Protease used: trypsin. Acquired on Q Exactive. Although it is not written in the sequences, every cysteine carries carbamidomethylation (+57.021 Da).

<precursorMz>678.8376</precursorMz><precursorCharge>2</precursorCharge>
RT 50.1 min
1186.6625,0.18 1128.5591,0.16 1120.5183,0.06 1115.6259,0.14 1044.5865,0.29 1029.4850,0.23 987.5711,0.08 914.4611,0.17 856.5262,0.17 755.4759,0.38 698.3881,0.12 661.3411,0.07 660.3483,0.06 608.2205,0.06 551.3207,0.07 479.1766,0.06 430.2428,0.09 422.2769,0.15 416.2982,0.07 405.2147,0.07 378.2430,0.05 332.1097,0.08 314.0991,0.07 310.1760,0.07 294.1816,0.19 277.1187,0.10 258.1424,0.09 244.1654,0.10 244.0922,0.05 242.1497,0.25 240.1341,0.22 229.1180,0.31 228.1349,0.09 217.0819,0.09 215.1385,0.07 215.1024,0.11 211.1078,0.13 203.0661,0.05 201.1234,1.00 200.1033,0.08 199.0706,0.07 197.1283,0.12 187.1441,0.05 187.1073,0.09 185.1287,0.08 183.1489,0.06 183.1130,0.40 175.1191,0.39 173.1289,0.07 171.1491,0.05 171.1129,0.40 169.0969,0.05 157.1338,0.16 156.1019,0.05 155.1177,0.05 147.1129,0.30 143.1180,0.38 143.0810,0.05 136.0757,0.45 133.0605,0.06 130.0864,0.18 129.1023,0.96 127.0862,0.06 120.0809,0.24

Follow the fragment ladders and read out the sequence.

Precursor m/z 678.8376 at 2+ works out to 1355.661 Da neutral mass.

Reading from the C-terminal end, the y series starts at water plus a proton (19.018):
y1 147.1129: +128.0951 = K
y2 294.1816: +147.0687 = F
y3 422.2769: +128.0953 = K
y4 551.3207: +129.0438 = E
y5 698.3881: +147.0674 = F
y7 914.4611: +216.0730 = tentatively D + T, or E + S, order unknown
y8 1029.4850: +115.0239 = D
y9 1128.5591: +99.0741 = V
From: last y ion; to: whole peptide (MH+); difference: 228.11 = tentatively D + L/I, or E + V, or M + P, order unknown

Together the steps give [228.11]VD[216.0730]FEKFK, with each open stretch written as its mass.

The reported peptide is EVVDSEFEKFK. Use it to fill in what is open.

228.11 = EV (calculated 228.111)
216.0730 = SE (calculated 216.075)
Peptide mass: 1355.661 Da (calculated).

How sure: confident, 99%
Assigned peaks: a2 = 201.1234, y1-H2O = 129.1023, b2 = 229.1180, y1 = 147.1129, imm(F) = 120.0809, y8 = 1029.4850, y2 = 294.1816, y1-NH3 = 130.0864, y7 = 914.4611, y9 = 1128.5591, y3 = 422.2769, b2-H2O = 211.1078, y5 = 698.3881, int(DSE) = 332.1097, y6-H2O 2+ = 405.2147, int(DSE-H2O) = 314.0991, y4 = 551.3207, b3-H2O = 310.1760, int(DSEF) = 479.1766
Looks chimeric with: AVAAGMTPLELKR, charge 2, m/z 678.89; its peaks: b2 = 171.1129, y1 = 175.1191, b3 = 242.1497, y3 = 416.2982, y6 = 755.4759, y7 = 856.5262, y8 = 987.5711, y9 = 1044.5865, y10 = 1115.6259, y11 = 1186.6625